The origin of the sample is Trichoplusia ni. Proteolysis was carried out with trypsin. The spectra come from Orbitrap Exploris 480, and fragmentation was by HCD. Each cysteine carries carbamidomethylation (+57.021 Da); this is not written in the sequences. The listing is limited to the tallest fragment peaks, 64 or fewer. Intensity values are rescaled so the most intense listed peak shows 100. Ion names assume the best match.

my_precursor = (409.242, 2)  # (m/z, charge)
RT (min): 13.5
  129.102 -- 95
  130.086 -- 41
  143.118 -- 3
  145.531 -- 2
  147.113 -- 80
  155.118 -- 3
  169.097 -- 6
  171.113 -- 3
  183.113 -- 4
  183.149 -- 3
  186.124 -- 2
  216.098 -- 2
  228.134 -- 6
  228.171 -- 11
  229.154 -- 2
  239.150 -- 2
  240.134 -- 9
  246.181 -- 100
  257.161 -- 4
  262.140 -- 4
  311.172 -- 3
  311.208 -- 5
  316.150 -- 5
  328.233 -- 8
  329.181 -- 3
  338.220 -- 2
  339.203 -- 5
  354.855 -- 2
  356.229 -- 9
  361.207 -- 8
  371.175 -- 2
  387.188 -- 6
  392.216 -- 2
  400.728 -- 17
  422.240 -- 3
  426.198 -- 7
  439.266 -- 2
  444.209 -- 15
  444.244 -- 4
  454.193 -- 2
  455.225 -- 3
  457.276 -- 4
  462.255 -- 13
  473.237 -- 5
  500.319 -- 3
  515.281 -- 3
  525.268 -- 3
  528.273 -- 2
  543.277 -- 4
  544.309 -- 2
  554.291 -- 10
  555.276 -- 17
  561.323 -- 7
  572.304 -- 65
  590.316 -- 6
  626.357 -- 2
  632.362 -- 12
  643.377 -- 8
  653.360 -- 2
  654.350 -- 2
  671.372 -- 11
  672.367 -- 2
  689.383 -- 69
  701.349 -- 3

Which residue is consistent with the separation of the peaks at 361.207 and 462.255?
With a residue mass of 101.048, threonine (T) matches the gap of 101.048.

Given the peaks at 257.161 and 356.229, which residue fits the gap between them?
The residue mass of valine (V) is 99.068, which matches the gap of 99.068.

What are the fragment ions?
mz,ion
129.102,y1-H2O
130.086,y1-NH3
143.118,internal AV-CO
147.113,y1
169.097,b2-NH3
171.113,internal AV
186.124,b2
228.134,internal GAV
228.171,y2-H2O
229.154,y2-NH3
239.150,b3-H2O
240.134,b3-NH3
246.181,y2
257.161,b3
316.150,internal VTD
328.233,a4
329.181,internal GAVT
338.220,b4-H2O
339.203,b4-NH3
356.229,b4
361.207,y3
387.188,internal AVTD
400.728,p-NH3++
439.266,b5-H2O
444.244,y4-H2O
457.276,b5
462.255,y4
544.309,a6
554.291,b6-H2O
555.276,b6-NH3
561.323,y5
572.304,b6
632.362,y6
643.377,a7
653.360,b7-H2O
654.350,b7-NH3
671.372,b7
689.383,y7

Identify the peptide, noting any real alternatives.
1. KGAVTDVK 99%

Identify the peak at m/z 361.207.
The peak at m/z 361.207 belongs to y3, i.e. the last 3 residues (DVK), charge 1+.

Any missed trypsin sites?
Missed cleavages: 1; C-terminal to K1.

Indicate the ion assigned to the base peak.
The peak at m/z 246.181 belongs to y2, i.e. the last 2 residues (VK), charge 1+.

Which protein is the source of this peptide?
Cathepsin L-like (LOC113506377, A0A7E5WWZ6), residues 133 to 140.